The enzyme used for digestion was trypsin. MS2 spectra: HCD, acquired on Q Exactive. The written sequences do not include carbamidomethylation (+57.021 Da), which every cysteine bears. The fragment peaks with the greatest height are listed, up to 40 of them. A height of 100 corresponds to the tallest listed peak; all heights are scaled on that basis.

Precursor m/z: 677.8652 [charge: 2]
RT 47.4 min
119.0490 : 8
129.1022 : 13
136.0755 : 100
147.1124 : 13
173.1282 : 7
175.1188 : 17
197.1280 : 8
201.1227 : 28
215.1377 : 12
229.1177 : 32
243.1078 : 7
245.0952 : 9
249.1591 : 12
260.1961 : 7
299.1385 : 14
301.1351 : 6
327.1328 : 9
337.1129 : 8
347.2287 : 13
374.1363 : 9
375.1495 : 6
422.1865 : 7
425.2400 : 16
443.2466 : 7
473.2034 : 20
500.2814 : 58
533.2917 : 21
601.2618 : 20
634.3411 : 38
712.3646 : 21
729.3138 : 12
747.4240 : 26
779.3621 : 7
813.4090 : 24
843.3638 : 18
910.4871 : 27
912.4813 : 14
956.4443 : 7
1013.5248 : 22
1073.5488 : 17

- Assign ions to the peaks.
  175.1188 -> y(1) +R; 500.2814 -> y(4) +PID; 712.3646 -> y(6) +PD; 813.4090 -> y(7) +T; 912.4813 -> y(8) +V; 1013.5248 -> y(9) +T; 229.1177 -> b(2) +DL; 443.2466 -> b(4) +IT; 425.2400 -> b(4)-H2O; 201.1227 -> a(2)

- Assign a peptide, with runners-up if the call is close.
  1. DLITVTPDPIDR, confident